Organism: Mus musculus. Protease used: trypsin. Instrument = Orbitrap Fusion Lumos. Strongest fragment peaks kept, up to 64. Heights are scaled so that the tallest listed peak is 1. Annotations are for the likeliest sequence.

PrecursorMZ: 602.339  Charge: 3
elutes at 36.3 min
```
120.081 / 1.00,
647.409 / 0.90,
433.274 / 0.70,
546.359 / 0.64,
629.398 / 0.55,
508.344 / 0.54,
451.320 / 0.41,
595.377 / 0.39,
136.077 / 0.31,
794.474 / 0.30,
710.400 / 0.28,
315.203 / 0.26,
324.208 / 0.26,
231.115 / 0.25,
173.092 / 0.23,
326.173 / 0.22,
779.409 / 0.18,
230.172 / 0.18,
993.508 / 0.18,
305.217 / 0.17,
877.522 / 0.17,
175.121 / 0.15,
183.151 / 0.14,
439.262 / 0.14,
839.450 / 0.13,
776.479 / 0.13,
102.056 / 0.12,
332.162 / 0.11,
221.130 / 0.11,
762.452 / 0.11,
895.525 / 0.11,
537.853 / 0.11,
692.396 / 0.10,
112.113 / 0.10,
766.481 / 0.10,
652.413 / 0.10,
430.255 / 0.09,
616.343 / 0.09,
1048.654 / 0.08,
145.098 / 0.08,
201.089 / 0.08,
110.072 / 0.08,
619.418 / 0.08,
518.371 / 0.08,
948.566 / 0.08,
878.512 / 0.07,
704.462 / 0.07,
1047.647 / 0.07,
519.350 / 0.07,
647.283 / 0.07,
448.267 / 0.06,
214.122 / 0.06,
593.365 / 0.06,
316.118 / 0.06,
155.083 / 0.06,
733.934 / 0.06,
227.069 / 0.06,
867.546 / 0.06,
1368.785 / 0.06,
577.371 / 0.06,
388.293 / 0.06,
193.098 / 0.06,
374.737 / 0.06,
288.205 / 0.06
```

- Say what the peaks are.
  y1 = 451.320 | y2 = 508.344 | y3 = 595.377 | y4 = 710.400 | y5 = 839.450 | b1 = 433.274 | b2 = 546.359 | b3 = 647.409 | b4 = 794.474 | b5 = 895.525 | y3-H2O = 577.371 | y4-H2O = 692.396 | b3-H2O = 629.398 | b5-H2O = 877.522 | a2 = 518.371 | a3 = 619.418 | a4 = 766.481 | int TA-CO = 145.098 | int TA-H2O = 155.083 | int TA = 173.092 | int AE = 201.089 | imm E = 102.056 | imm F = 120.081 | whole tag = 305.217

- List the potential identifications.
  - [TMTpro]-QLTFTAEDSGK[TMTpro] [very high]

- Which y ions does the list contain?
  y1, y2, y3, y4 and y5.

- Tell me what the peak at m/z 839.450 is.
  m/z 839.450 is assigned as y5, that is, the last 5 residues (EDSGK), charge 1+.